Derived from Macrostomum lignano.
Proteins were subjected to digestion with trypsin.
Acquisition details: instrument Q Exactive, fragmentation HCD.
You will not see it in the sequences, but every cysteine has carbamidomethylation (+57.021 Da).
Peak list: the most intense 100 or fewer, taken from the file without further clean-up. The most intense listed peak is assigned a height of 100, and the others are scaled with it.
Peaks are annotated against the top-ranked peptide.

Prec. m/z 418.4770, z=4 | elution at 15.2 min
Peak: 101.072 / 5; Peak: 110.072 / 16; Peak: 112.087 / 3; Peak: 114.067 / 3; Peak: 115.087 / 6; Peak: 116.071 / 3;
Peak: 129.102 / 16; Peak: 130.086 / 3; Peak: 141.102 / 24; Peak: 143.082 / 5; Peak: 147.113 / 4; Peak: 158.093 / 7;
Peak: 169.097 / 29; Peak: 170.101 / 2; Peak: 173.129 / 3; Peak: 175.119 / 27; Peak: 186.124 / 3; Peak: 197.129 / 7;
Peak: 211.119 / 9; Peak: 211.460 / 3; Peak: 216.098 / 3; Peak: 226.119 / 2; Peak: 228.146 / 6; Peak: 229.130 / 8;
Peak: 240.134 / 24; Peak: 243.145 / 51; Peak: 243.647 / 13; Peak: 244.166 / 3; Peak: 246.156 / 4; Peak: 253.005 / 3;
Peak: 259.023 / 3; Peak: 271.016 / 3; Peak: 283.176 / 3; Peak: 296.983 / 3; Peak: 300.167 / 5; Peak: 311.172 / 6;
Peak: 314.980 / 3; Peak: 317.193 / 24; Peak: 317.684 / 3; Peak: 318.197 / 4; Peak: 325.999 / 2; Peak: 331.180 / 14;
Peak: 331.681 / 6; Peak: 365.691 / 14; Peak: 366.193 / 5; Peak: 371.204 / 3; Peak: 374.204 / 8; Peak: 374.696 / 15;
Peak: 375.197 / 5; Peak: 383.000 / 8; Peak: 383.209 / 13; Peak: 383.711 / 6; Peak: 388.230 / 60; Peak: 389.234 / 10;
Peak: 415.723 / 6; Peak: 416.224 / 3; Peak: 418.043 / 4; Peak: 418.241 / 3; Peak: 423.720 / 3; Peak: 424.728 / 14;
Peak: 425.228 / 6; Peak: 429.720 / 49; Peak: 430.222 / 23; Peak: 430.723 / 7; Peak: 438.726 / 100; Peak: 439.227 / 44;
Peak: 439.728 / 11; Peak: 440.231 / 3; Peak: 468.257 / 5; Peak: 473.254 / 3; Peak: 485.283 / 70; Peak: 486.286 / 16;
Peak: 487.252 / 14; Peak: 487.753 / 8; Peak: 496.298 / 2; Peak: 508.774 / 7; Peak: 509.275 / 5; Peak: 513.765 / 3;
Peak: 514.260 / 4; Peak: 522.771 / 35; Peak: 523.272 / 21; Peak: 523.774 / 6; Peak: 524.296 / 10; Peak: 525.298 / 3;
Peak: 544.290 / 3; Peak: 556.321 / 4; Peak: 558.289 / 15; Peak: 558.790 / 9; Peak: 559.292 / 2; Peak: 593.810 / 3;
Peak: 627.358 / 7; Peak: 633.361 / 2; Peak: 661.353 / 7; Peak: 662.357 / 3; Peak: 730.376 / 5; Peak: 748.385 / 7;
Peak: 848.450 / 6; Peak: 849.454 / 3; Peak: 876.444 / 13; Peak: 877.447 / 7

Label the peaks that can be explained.
175.119 y1+ +R
246.156 y2+ +A
317.193 y3+ +A
388.230 y4+ +A
485.283 y5+ +P
243.145 y5++
556.321 y6+ +A
627.358 y7+ +A
228.146 b2+ +AR
524.296 b6+
661.353 b7+ +H
331.180 b7++
748.385 b8+ +S
374.696 b8++
876.444 b9+ +Q
438.726 b9++
487.252 b10++ +P
522.771 b11++ +A
558.289 b12++ +A
593.810 b13++ +A
158.093 y1-NH3+
229.130 y2-NH3+
300.167 y3-NH3+
371.204 y4-NH3+
468.257 y5-NH3+
211.119 b2-NH3+
730.376 b8-H2O+
365.691 b8-H2O++
429.720 b9-H2O++
513.765 b11-H2O++
514.260 b11-NH3++
496.298 a6+
633.361 a7+
848.450 a9+
115.087 int. AA-CO
141.102 int. PA-CO
143.082 int. AA
169.097 int. PA
216.098 int. SQ
226.119 int. QP
240.134 int. PAA
311.172 int. PAAA
101.072 Imm-Q
110.072 Imm-H
112.087 Imm-R-NH3
170.101 int. PA isotope
243.647 y5++ isotope
318.197 y3+ isotope
331.681 b7++ isotope
366.193 b8-H2O++ isotope
375.197 b8++ isotope
389.234 y4+ isotope
430.222 b9-H2O++ isotope
430.723 b9-H2O++ 2nd isotope
439.227 b9++ isotope
439.728 b9++ 2nd isotope
440.231 b9++ 3rd isotope
486.286 y5+ isotope
487.753 b10++ isotope
523.272 b11++ isotope
523.774 b11++ 2nd isotope
525.298 b6+ isotope
558.790 b12++ isotope
559.292 b12++ 2nd isotope
662.357 b7+ isotope
849.454 a9+ isotope
877.447 b9+ isotope

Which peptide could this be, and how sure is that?
ARPAGAHSQPAAAPAAAR (0.99)

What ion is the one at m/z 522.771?
Assignment for m/z 522.771: b11++, i.e. the first 11 residues (ARPAGAHSQPA), charge 2+.

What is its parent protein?
Microtubule-associated protein RP/EB family member 1 (BOX15_Mlig033627g2, A0A267GS60), residues 144 to 161; the same sequence is also encoded elsewhere (other genes: 3).